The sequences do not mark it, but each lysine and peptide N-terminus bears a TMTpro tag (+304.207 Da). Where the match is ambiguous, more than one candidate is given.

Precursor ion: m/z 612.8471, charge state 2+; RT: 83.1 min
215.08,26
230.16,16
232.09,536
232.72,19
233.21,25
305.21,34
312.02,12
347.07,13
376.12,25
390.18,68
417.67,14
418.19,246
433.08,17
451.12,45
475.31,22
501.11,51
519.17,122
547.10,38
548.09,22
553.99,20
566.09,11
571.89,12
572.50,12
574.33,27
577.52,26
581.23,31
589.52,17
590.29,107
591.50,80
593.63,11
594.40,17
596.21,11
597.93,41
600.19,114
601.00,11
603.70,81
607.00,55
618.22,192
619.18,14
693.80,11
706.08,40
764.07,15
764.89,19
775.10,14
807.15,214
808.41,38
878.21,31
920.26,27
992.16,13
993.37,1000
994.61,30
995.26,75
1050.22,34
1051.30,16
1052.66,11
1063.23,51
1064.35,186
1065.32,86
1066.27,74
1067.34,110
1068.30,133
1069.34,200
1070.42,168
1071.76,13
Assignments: 232.09: y2, 607.00: y5, 706.08: y6, 807.15: y7, 418.19: b1, 519.17: b2, 618.22: b3, 878.21: b5, 993.37: b6, 1050.22: b7, 215.08: y2-NH3, 501.11: b2-H2O, 600.19: b3-H2O, 390.18: a1, 590.29: a3, 603.70: precursor-H2O^2, 601.00: b3-H2O M+1, 619.18: b3 M+1, 1051.30: b7 M+1
Hits: {"ITVPYDGR": "high, 99%"}
PTMs: only the fixed ones
Matched intensity: 61%
Organism: Bacillus phage
Precursor neutral mass: 1223.680 Da
Order not shown by the fragments: P4-Y5

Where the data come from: In terms of species, the sample is from Bacillus phage SPO1. Recorded for this sample: material: phage-infected cell lysate; extract: soluble protein after heat treatment (PISA); multiplexed conditions: buffer control, 3′3′-cGAMP 200 µM, 3′3′-cGG 200 µM; heat gradient 48–58 °C. Digestion of the proteins employed trypsin. Instrument and fragmentation method: Orbitrap Eclipse, CID. The fragment scans are low resolution (about ±0.5 m/z).